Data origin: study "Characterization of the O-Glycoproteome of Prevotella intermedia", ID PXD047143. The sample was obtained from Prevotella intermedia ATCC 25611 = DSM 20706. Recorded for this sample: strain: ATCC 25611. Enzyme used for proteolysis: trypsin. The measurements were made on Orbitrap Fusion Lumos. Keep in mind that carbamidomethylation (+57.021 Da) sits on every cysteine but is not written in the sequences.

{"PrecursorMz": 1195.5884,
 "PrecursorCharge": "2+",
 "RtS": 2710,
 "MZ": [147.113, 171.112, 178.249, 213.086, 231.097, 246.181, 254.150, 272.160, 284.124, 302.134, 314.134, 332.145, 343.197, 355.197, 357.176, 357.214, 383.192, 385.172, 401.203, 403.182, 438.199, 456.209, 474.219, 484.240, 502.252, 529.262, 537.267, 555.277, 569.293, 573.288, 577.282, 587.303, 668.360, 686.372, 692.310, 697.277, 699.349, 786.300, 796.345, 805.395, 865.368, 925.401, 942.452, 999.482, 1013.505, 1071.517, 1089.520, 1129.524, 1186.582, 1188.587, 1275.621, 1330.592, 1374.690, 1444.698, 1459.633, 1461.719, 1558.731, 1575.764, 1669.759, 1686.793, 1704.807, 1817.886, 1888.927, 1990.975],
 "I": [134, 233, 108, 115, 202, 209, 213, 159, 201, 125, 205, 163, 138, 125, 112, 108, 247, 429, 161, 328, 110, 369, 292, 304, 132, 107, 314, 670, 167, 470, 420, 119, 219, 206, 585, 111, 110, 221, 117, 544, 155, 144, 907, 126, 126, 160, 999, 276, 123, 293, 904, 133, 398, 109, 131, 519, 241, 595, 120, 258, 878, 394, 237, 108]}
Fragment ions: y1 147.113, y2 246.181, y5 577.282, y6 692.310, y7 805.395, y8 942.452, y9 1089.520, y10 1188.587, y11 1275.621, y12 1374.690, y13 1461.719, y14 1575.764, y15 1704.807, y16 1817.886, y17 1888.927, b2 171.112, b3 272.160, b4 401.203, b5 502.252, b6 573.288, b7 686.372, y3-H2O 357.214, y9-H2O 1071.517, y13-NH3 1444.698, y14-NH3 1558.731, y15-H2O 1686.793, b3-H2O 254.150, b4-H2O 383.192, b5-H2O 484.240, b6-H2O 555.277, b7-H2O 668.360, parent-H2O 2+ 1186.582, int. TE-H2O 213.086, int. TE 231.097, int. ATE-H2O 284.124, int. ATE 302.134, int. TET-H2O 314.134, int. TET 332.145, int. IEN 357.176, int. ATET 403.182
Potential peptides:
1) VATETAIENSVSVFHIDSDEVK - confident
Modified residues: none
Chemical formula: C103H164N26O39
Calculated mass: 2389.1649 Da
Intensity explained: 76%
Organism: Prevotella intermedia
Measured neutral mass: 2389.162 Da
Order not fixed by the main ion series: V1-A2, S18-E20